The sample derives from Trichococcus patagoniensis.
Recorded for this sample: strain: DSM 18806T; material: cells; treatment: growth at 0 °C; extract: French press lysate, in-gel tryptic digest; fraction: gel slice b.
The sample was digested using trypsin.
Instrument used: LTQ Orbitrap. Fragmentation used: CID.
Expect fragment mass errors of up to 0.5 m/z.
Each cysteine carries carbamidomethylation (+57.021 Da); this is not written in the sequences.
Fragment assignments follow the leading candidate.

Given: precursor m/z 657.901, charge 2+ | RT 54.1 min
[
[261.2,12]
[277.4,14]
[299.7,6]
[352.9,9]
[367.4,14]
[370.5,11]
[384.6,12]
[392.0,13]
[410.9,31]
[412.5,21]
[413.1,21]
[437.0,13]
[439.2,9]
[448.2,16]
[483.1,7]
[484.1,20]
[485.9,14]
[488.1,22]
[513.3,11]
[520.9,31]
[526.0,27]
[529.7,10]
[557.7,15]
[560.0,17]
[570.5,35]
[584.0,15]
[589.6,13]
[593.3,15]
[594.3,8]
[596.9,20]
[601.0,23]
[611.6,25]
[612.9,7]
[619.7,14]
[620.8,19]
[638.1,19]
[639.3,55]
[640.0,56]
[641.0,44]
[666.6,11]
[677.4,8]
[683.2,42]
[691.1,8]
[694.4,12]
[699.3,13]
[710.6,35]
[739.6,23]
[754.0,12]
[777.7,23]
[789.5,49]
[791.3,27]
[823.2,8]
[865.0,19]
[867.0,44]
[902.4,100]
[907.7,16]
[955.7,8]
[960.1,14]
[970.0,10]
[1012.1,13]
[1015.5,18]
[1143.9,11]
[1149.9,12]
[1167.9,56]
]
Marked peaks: 299.7 -> b3, 413.1 -> b4, 448.2 -> y4, 526.0 -> b5, 789.5 -> y7, 902.4 -> y8, 1015.5 -> y9
Sequence: LGELIDLISTIK 0.98
Modifications: none
Matched intensity: 18%
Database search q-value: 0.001
From protein: site-specific DNA-methyltransferase (adenine-specific) (C8U37_10867, A0A2T5IL33)
Position in protein: 130-141
Species: Trichococcus patagoniensis